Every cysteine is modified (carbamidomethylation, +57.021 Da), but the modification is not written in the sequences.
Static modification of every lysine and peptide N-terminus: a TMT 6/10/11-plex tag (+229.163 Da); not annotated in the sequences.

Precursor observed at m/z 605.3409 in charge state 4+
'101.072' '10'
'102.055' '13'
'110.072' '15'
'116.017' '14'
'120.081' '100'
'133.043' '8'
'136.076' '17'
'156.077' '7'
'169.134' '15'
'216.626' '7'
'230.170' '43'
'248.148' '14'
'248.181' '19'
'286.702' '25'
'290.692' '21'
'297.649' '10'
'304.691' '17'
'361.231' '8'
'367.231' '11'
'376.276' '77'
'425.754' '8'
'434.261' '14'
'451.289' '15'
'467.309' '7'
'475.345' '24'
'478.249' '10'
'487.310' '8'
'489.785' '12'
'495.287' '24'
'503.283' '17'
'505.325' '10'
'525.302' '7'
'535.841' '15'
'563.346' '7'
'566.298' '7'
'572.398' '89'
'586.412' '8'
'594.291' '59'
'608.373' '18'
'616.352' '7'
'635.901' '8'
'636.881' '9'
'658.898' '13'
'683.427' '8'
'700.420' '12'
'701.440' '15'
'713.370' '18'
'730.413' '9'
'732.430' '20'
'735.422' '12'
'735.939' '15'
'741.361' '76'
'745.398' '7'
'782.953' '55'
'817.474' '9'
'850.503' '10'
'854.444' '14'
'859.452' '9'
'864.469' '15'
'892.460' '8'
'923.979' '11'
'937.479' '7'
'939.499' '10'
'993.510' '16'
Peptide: GFCFITFKEEEPVK
Chance of being right: 99%
Mods: only the fixed ones; Mass error: +3.0 ppm; Order not fixed by the main ion series: G1-F2
Fragment annotation: 102.06 (E immonium), 120.08 (F immonium), 133.04 (C(cam) immonium), 230.17 (tag ion), 286.70 (y3²⁺), 376.28 (y1), 434.26 (b2), 475.35 (y2), 487.31 (internal KE), 566.30 (a3), 572.40 (y3), 594.29 (b3), 616.35 (internal KEE), 658.90 (y7²⁺), 683.43 (y4-H2O), 701.44 (y4), 713.37 (a4), 730.41 (b8²⁺), 732.43 (y8²⁺), 735.42 (internal TFKE), 741.36 (b4), 745.40 (internal KEEE), 782.95 (y9²⁺), 854.44 (b5), 859.45 (b10²⁺), 923.98 (b11²⁺), 937.48 (b6-H2O)

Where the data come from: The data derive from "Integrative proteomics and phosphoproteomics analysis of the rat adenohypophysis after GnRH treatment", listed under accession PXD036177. Material from Rattus norvegicus was analysed. For digestion, trypsin was used. MS instrument: Q Exactive HF | fragmentation: HCD.